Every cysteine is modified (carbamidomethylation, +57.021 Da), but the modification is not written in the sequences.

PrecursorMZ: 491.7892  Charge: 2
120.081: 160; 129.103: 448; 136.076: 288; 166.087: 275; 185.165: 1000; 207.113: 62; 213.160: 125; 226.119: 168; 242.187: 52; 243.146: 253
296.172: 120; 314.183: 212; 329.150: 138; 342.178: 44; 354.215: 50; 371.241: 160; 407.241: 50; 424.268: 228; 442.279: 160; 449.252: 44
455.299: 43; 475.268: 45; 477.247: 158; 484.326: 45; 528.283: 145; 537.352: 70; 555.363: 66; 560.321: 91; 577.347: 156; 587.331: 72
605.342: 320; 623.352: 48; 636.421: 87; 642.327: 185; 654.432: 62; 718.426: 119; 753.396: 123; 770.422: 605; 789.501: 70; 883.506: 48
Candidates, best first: {"VIKNKAYF": "99%"}
Molecular formula: C48H75N11O11 | Cleavages seen: 6 of 7 | Protein match: Large ribosomal subunit protein uL18 (rpl-5, P49405) | Position in protein: 6-13 | Species: Caenorhabditis elegans | Observed mass: 981.564 Da | Termini: one end was not made by the enzyme
Labelled peaks:
120.081: immonium F
136.076: immonium Y
166.087: y1
185.165: a2
213.160: b2
242.187: internal IK
243.146: internal KN
314.183: internal NKA
329.150: y2
371.241: internal KNK
442.279: internal KNKA
455.299: b4
477.247: internal NKAY
484.326: internal IKNK
528.283: y4
636.421: b6-H2O
642.327: y5
654.432: b6
753.396: y6-NH3
770.422: y6
883.506: y7

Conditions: Sample origin: Caenorhabditis elegans. The sample: strain: syp-4::ha(ie29); gfp::cosa-1(meIs8); genotype: HA-tagged SYP-4, GFP-tagged COSA-1; material: meiotic nuclei from germline; time: young adult (48 hours after L1); medium: peptone-enriched nematode growth medium with E. coli OP50; treatment: bait: anti-HA antibody (SYP-4::HA); extract: anti-HA immunoprecipitation, in-gel digestion. Peptides were produced with chymotrypsin as the protease.